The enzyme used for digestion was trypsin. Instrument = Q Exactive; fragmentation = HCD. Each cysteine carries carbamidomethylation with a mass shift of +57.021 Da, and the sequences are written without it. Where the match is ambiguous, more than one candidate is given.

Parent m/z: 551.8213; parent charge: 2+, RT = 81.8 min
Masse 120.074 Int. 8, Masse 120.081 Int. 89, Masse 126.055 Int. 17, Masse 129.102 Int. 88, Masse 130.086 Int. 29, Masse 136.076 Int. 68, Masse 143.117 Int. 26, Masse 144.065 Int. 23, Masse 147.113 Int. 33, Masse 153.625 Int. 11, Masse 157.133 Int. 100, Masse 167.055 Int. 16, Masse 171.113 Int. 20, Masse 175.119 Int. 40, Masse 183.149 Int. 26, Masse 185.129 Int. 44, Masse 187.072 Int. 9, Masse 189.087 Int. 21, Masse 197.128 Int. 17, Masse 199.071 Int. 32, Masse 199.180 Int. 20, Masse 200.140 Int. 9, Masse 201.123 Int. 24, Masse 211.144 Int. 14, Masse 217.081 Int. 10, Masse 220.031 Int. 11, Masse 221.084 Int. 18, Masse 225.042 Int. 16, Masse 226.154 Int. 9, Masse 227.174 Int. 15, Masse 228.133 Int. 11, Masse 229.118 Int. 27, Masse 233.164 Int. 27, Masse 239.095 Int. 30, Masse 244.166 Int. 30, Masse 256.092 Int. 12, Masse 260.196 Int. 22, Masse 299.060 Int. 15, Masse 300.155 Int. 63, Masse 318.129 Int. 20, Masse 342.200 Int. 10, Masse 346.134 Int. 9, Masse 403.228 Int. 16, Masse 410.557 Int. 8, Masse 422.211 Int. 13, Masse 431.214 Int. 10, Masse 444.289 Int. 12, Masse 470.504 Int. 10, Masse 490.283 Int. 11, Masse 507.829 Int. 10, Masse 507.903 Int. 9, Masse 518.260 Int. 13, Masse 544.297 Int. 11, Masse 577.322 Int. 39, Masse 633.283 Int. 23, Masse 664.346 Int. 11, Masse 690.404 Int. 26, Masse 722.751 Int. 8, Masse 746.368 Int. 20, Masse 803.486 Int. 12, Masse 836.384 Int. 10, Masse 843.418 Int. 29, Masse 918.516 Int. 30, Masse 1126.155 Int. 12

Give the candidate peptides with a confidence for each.
ALDLLSTEIK 0.99

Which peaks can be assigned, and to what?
{"147.113": "y_1+", "260.196": "y_2+", "490.283": "y_4+", "577.322": "y_5+", "690.404": "y_6+", "803.486": "y_7+", "918.516": "y_8+", "185.129": "b_2+", "300.155": "b_3+", "129.102": "y_1-H2O+", "130.086": "y_1-NH3+", "157.133": "a_2+", "318.129": "STE internal", "342.200": "LDL internal", "431.214": "LSTE internal"}